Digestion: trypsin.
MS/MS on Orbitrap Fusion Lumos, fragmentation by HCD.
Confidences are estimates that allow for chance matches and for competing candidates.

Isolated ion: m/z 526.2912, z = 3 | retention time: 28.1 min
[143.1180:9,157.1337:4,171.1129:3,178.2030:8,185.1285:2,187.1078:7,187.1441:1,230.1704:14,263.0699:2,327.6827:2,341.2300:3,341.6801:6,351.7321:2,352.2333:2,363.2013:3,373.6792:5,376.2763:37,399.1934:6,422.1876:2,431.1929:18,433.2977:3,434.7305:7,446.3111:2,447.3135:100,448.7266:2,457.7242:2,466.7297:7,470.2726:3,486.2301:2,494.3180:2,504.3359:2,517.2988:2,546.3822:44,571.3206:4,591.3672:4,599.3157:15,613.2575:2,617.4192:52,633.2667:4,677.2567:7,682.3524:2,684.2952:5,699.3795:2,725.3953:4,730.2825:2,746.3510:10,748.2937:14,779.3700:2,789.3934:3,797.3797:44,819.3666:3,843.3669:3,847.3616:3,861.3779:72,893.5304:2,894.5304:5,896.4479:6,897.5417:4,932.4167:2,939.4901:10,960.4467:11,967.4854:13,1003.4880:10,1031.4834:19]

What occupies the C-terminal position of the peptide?
The residue is lysine (K).

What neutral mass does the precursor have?
Evaluating 3 × (m/z − 1.00728) gives 1575.852 Da.

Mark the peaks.
143.12 internal VA-CO
157.13 a_2
171.11 internal VA
185.13 b_2
230.17 intact tag
263.07 internal M[Oxidation]D
341.23 b_3
373.68 b_6²⁺
376.28 y_1
422.19 b_7-H2O²⁺
431.19 b_7²⁺
447.31 y_2
470.27 b_4
486.23 internal AREE
546.38 y_3
571.32 a_5
599.32 b_5
617.42 y_4
682.35 b_6-CH4SO
746.35 b_6
797.38 b_7-CH4SO
843.37 b_7-H2O
861.38 b_7
896.45 b_8-CH4SO
960.45 b_8
967.49 b_9-CH4SO
1003.49 a_9
1031.48 b_9

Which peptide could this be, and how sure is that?
LAREEM[Oxidation]DVAVAK[TMT6plex], probability 99%

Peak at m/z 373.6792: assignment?
It is b_6²⁺ at m/z 373.6792: the first 6 residues (LAREEM), charge 2+.

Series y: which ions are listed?
y1, y2, y3 and y4.

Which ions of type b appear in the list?
b2, b3, b4, b5, b6, b7, b8 and b9.

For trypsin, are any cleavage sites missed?
n = 1; after R3.